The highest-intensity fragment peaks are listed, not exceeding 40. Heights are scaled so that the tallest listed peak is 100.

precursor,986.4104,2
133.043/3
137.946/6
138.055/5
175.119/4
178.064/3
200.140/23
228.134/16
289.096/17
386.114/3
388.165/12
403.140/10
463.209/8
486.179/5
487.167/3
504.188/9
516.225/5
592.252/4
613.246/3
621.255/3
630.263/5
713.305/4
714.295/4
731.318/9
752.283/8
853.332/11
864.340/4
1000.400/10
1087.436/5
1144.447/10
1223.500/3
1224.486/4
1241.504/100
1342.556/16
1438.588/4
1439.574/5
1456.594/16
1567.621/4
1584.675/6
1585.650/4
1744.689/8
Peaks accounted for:
m/z 133.043: Imm-C(cam)
m/z 175.119: y1+
m/z 200.140: a2+
m/z 228.134: b2+
m/z 289.096: internal-C(cam)Q
m/z 388.165: b3+
m/z 403.140: internal-C(cam)QN
m/z 463.209: y3+
m/z 504.188: internal-C(cam)QNT
m/z 516.225: b4+
m/z 592.252: y4+
m/z 613.246: b5-NH3+
m/z 621.255: y10++
m/z 630.263: b5+
m/z 713.305: b6-H2O+
m/z 714.295: b6-NH3+
m/z 731.318: b6+
m/z 752.283: y5+
m/z 853.332: y6+
m/z 864.340: y14-NH3++
m/z 1000.400: y7+
m/z 1087.436: y8+
m/z 1144.447: y9+
m/z 1223.500: y10-H2O+
m/z 1224.486: y10-NH3+
m/z 1241.504: y10+
m/z 1342.556: y11+
m/z 1438.588: y12-H2O+
m/z 1439.574: y12-NH3+
m/z 1456.594: y12+
m/z 1567.621: y13-NH3+
m/z 1744.689: y14+
Top hit: (cam)-GIC(cam)QNTPGSFTC(cam)EC(cam)QR
Reliability: 0.60
Close rivals: none close

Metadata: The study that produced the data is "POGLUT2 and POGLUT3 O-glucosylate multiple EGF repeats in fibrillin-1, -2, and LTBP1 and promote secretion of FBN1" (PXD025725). The sample derives from Homo sapiens. Conditions of this sample: strain: HEK293T; material: recombinant protein purified from conditioned medium; genotype: wild type; protein: FBN1 C-terminal fragment. The digest was prepared with trypsin. Acquisition details: instrument Q Exactive, fragmentation HCD.